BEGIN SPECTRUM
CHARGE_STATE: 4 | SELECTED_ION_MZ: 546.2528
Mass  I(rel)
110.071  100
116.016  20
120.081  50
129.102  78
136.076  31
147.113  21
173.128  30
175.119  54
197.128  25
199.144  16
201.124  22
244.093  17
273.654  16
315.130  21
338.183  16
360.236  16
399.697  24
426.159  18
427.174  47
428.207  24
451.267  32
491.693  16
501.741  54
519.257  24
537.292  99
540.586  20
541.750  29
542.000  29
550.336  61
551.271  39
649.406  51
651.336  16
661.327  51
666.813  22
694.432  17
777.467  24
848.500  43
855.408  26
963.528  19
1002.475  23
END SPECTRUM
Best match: C[+57.0215]N[-17.0265]DGKWHTVVFGHDGEKGR
Assignment confidence: 70%
Competing matches: none of these (confidence 30%)
Assigned peaks: 110.071 [imm. H], 175.119 [y1], 501.741 [y9++], 661.327 [y6], 120.081 [imm. F], 551.271 [y10++], 173.128 [internal TV-CO], 542.000 [parent-NH3++++], 541.750 [parent-H2O++++], 855.408 [y8], 399.697 [y7++], 428.207 [y8++], 1002.475 [y9], 201.124 [internal TV], 651.336 [y12++], 199.144 [internal VV], 273.654 [y5++], 491.693 [b8++], 338.183 [internal HTV], 360.236 [y3]

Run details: Organism of origin: Homo sapiens. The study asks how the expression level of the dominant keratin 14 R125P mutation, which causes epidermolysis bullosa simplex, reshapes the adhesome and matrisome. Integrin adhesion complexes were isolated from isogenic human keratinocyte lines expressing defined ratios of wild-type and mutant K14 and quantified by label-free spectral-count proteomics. Conditions of this sample: material: integrin adhesion complexes from keratinocytes; time: 72 h culture; extract: DTBP-crosslinked integrin adhesion complex isolation, in-gel trypsin digestion. Protease for the digest: trypsin. For these measurements the instrument was Q Exactive HF.